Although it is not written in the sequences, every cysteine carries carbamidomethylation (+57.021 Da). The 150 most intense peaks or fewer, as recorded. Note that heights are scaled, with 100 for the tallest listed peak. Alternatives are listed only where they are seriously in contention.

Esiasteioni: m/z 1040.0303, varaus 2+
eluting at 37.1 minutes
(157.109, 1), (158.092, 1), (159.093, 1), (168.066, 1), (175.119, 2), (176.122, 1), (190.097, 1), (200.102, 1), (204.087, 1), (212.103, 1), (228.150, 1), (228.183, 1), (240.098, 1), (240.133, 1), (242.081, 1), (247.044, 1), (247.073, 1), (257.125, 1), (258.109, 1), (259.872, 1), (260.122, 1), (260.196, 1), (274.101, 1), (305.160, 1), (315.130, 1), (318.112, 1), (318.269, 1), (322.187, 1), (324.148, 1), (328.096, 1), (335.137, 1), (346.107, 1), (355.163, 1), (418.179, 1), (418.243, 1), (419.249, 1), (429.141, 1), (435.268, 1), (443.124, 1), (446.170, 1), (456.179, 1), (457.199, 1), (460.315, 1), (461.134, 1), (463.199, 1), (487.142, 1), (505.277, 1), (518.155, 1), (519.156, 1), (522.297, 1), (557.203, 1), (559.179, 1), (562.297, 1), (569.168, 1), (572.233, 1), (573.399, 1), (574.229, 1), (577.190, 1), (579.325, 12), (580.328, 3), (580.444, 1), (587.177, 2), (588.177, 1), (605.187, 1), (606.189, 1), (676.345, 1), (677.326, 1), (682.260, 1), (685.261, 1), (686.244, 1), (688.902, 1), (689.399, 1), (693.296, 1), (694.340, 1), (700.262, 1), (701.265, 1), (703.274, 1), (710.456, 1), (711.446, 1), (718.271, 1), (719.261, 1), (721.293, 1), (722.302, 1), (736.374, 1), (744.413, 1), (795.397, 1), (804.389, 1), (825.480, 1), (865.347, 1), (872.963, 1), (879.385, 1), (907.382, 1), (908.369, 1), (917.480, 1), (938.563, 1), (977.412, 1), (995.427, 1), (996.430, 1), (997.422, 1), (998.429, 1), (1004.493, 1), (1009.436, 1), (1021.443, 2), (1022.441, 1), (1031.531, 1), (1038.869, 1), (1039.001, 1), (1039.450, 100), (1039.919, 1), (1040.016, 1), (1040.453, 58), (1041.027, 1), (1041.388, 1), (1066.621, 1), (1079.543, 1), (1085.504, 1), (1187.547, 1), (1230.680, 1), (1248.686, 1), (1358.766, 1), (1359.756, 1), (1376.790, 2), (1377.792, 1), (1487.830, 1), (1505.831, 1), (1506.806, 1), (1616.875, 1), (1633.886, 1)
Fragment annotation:
260.20  y2 +LK
460.32  y4 +SL
573.40  y5 +L
710.46  y6 +H
825.48  y7 +D
938.56  y8 +L
1066.62  y9 +Q
1376.79  y12 +PNV
688.90  y12^2
1505.83  y13 +E
1633.89  y14 +Q
247.07  b2 +MD
318.11  b3 +A
446.17  b4 +Q
574.23  b5 +Q
703.27  b6 +E
1358.77  y12-H2O
1359.76  y12-NH3
1487.83  y13-H2O
744.41  y13-H2O^2
1616.88  y14-NH3
872.96  y15-NH3^2
429.14  b4-NH3
557.20  b5-NH3
685.26  b6-H2O
686.24  b6-NH3
995.43  b9-H2O
1031.53  parent-NH3^2
315.13  internal DAQ
355.16  internal QEP
689.40  y12^2 M+1
996.43  b9-H2O M+1
1377.79  y12 M+1
Best match: MDAQQEPNVQLDHLSLLK
Est. probability: 99%
Not ruled out: nothing close
Modified residues: none
Chemical formula: C89H147N25O30S
Monoisotopic mass: 2078.0466 Da
Precursor error: -0.3 ppm
Intensity explained: 5%
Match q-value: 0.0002
Taxon: Equus caballus
Precursor neutral mass: 2078.046 Da
Residues the ladder does not order: M1-D2, P7-V9, S15-L16, L17-K18

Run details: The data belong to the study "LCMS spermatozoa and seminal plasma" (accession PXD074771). Species of origin: Equus caballus. Sample conditions: material: seminal plasma. The sample was digested using trypsin. Which instrument and fragmentation? Q Exactive HF and HCD.